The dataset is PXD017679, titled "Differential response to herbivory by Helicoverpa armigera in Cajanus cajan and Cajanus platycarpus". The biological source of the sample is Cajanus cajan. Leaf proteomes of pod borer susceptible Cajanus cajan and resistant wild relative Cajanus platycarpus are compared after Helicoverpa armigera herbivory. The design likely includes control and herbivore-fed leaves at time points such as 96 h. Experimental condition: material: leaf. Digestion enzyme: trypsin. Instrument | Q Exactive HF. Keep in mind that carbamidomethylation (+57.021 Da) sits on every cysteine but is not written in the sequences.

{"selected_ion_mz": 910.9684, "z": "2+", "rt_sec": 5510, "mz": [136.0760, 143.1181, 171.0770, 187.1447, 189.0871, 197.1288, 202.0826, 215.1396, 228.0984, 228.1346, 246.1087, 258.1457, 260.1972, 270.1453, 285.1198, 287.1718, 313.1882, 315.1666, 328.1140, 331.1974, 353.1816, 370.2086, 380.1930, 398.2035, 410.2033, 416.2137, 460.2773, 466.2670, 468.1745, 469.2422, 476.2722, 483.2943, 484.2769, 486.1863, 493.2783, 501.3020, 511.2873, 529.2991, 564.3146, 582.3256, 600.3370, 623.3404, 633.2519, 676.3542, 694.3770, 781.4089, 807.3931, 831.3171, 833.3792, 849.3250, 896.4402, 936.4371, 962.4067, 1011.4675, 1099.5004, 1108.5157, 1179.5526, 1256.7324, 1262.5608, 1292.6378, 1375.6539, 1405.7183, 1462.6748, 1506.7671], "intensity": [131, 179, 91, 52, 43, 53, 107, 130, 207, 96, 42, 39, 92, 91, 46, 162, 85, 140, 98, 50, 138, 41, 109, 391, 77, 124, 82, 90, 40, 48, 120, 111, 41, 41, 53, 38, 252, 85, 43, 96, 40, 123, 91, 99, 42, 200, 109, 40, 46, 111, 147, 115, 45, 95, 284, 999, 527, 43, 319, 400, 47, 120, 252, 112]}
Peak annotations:
260.1972 → y2+ +LK
476.2722 → y4+ +SE
623.3404 → y5+ +F
694.3770 → y6+ +A
781.4089 → y7+ +S
896.4402 → y8+ +D
1011.4675 → y9+ +D
1108.5157 → y10+ +P
1179.5526 → y11+ +A
1292.6378 → y12+ +L
1405.7183 → y13+ +I
1506.7671 → y14+ +T
202.0826 → b3+ +SGG
315.1666 → b4+ +I
416.2137 → b5+ +T
529.2991 → b6+ +I
398.2035 → b5-H2O+
511.2873 → b6-H2O+
287.1718 → a4+
501.3020 → a6+
187.1447 → internal IT-CO
197.1288 → internal IT-H2O
215.1396 → internal IT
228.1346 → internal GGI
328.1140 → internal PDD
486.1863 → internal PDDSA
633.2519 → internal PDDSAF
Interpretation: SGGITILAPDDSAFSELK
Confidence in the match: 0.99
Backbone bonds with an ion: 13 of 17 | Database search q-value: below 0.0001 | Measured neutral mass: 1819.922 Da | Residues whose order the peaks leave open: S1-G3, S15-E16, L17-K18